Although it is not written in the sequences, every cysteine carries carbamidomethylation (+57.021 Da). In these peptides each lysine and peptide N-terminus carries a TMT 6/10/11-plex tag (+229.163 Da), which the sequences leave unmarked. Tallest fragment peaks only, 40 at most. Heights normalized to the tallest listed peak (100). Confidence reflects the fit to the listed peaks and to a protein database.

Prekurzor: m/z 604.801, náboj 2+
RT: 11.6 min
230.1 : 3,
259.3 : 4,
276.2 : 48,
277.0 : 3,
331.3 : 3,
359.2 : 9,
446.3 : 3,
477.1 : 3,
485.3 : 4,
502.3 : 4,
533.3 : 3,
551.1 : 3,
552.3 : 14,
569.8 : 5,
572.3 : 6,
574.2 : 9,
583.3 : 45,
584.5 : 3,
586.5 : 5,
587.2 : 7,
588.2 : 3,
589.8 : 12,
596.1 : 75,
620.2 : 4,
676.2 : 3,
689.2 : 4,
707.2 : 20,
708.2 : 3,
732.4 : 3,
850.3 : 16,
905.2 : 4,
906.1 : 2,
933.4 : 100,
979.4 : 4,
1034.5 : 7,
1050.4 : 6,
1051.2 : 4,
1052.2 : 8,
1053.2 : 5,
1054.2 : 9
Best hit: ESSSSPETR
P(correct): 99%
Modifications: only the fixed ones
Intensity explained: 64%
Protein's organism: Mus musculus
Peak identities: y2 276.2, a1 331.3, b1 359.2, b2 446.3, y4 502.3, b3 533.3, y5-NH3 572.3, p-H2O++ 596.1, b4 620.2, y6 676.2, b5 707.2, b5 isotope 708.2, y8 850.3, b7 933.4, b8 1034.5

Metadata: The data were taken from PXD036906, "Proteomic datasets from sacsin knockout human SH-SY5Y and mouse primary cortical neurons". Taxon: Mus musculus. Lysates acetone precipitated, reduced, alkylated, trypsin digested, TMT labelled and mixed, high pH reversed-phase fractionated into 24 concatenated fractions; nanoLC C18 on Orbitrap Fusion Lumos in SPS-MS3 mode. Enzyme used for proteolysis: trypsin. Fragmentation mode: CID. Low-resolution MS/MS; allow 0.5 m/z on fragment masses.